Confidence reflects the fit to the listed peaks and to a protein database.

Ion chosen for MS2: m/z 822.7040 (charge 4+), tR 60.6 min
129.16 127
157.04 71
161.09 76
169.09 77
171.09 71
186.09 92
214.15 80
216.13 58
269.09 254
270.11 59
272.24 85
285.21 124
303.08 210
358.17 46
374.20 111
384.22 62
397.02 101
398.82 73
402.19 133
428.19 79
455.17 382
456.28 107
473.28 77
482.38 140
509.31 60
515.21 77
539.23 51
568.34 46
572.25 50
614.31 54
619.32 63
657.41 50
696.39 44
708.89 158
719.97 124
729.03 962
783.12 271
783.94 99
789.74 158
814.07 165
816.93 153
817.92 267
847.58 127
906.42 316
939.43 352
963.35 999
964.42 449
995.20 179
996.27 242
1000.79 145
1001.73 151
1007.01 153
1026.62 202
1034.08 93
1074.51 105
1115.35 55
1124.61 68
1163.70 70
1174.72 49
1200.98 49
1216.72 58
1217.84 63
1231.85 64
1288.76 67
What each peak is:
129.16  y1-H2O
161.09  a2
171.09  b2-H2O
303.08  b3
358.17  y3
374.20  a4
402.19  b4
455.17  y4
456.28  y4 13C
482.38  y9++
568.34  y5
572.25  b6
696.39  y6
906.42  y27+++
939.43  y28+++
963.35  y9
964.42  y9 13C
995.20  y19++
996.27  y30+++
1034.08  y31+++
1163.70  y11
1200.98  y23++
Candidate sequences: {"STNVAVDSGGGLLKPTVASQNQSLPVAKLPPNK": "very strong"}
Error: -0.5 ppm
Source protein: Isoform 2 of Phosphatidylinositol-binding clathrin assembly protein (Picalm, Q7M6Y3-2)
Location: 447-479
Protein's organism: Mus musculus
Order taken from the database: S1-T2, D7-G10, G11-K14, P15-Q22, S23-L24, P25-A27, P31-K33

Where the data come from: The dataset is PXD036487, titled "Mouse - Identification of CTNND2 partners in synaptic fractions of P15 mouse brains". The sample was prepared from Mus musculus. Conditions of this sample: strain: Swiss; material: brain synaptic membrane fraction; time: postnatal day 15. The sample was digested using trypsin. The peptide ions were fragmented by HCD; the mass spectrometer was Orbitrap Fusion. Fragments were measured at unit resolution, so match them within 0.5 m/z.